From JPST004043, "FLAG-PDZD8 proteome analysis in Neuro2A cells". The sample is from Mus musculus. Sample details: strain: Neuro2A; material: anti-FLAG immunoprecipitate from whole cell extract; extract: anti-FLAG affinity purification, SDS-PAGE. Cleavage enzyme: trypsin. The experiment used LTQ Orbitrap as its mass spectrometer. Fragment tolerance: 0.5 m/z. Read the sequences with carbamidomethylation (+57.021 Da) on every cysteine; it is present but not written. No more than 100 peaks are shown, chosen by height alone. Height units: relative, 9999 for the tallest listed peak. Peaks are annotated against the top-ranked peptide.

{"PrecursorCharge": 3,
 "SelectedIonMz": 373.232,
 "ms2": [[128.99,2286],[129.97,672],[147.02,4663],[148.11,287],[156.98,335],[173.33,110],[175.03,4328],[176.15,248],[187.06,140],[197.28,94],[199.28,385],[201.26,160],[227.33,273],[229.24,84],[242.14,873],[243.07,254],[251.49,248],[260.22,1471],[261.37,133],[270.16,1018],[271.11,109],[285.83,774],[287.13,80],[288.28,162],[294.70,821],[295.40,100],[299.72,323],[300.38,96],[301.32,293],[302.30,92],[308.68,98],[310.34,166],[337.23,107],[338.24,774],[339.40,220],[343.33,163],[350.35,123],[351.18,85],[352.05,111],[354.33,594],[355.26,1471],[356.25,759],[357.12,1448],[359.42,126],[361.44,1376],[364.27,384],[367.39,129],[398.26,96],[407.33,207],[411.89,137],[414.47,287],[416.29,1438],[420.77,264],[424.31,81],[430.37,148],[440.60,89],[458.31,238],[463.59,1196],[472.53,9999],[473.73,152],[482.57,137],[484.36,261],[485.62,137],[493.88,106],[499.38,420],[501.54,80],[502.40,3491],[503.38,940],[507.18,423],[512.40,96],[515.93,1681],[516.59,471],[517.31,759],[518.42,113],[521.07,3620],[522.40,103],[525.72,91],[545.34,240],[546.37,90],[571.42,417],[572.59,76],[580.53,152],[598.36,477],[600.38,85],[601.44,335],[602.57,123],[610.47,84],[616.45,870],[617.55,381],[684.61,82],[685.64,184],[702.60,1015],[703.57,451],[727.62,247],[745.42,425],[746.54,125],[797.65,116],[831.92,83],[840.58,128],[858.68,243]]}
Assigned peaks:
m/z 260.22: y2 +IK
m/z 502.40: y4 +EL
m/z 601.44: y5 +V
m/z 301.32: y5^2+
m/z 702.60: y6 +T
m/z 472.53: y8^2+ +IK
m/z 515.93: y9^2+ +S
m/z 175.03: b2 +SS
m/z 416.29: b4 +IK
m/z 517.31: b5 +T
m/z 616.45: b6 +V
m/z 745.42: b7 +E
m/z 858.68: b8 +L
m/z 128.99: y1-H2O
m/z 242.14: y2-H2O
m/z 355.26: y3-H2O
m/z 484.36: y4-H2O
m/z 463.59: y8-H2O^2+
m/z 270.16: b3-H2O
m/z 598.36: b6-H2O
m/z 147.02: y1 or a2
m/z 503.38: y4 M+1
m/z 518.42: b5 M+1
m/z 602.57: y5 M+1
m/z 617.55: b6 M+1
m/z 703.57: y6 M+1
m/z 746.54: b7 M+1
Call: SSIKTVELIK 0.99
Chemical formula: C50H92N12O16 | Bonds covered: 7 of 9 | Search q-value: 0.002 | Protein match: PDZ domain-containing protein 8 (Pdzd8, B9EJ80) | Position in protein: 361-370 | Organism: Mus musculus | Precursor neutral mass: 1116.674 Da